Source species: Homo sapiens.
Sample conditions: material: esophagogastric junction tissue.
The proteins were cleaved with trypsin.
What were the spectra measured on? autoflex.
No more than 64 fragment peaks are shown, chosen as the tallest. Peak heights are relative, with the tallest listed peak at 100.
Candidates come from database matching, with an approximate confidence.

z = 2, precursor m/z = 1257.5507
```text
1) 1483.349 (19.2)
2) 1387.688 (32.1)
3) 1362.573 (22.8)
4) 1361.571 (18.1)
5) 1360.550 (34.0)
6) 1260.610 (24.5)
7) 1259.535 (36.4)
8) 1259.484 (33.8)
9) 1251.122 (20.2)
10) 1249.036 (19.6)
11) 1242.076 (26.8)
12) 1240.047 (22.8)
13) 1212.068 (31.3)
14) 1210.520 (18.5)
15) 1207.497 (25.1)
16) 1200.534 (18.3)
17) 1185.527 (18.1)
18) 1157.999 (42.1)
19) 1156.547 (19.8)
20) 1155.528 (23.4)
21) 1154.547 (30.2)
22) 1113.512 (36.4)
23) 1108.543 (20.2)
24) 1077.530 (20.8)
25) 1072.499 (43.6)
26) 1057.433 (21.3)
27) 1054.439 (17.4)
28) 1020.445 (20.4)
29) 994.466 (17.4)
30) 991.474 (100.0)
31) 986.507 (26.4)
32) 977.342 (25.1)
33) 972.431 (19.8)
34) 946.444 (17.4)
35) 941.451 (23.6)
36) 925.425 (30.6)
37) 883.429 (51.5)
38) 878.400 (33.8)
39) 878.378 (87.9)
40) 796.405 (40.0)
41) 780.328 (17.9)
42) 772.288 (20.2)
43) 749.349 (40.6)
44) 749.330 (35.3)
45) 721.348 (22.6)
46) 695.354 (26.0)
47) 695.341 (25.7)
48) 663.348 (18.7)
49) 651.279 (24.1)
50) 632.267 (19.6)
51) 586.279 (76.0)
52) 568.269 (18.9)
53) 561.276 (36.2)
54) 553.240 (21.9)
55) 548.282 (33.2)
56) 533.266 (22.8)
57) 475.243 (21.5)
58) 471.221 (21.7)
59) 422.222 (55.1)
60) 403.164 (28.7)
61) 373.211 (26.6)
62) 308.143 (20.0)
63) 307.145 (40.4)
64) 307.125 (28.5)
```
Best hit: VTQEQYELYC[+57.0215]EMGSTFQLC[+57.0215]K
Confidence: 99%
PTMs: carbamidomethylation on C10 and carbamidomethylation on C19
Formula: C108H164N26O37S3
Calculated monoisotopic mass: 2513.0913 Da
Precursor mass error: -1.8 ppm
Intensity explained: 32%
Bond coverage: 11 of 19
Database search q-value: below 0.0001
Precursor neutral mass: 2513.087 Da
Residues the ladder does not order: V1-Q5, E11-G13, Q17-L18, C19-K20
Peak labels: 307.145 y2, 548.282 y4, 568.269 b5-H2O, 586.279 b5, 695.354 y5, 721.348 a6, 749.349 b6, 796.405 y6, 878.400 b7, 883.429 y7, 991.474 b8, 1020.445 y16-NH3^2, 1154.547 b9, 1200.534 y10, 1249.036 parent-NH3^2, 1360.550 y11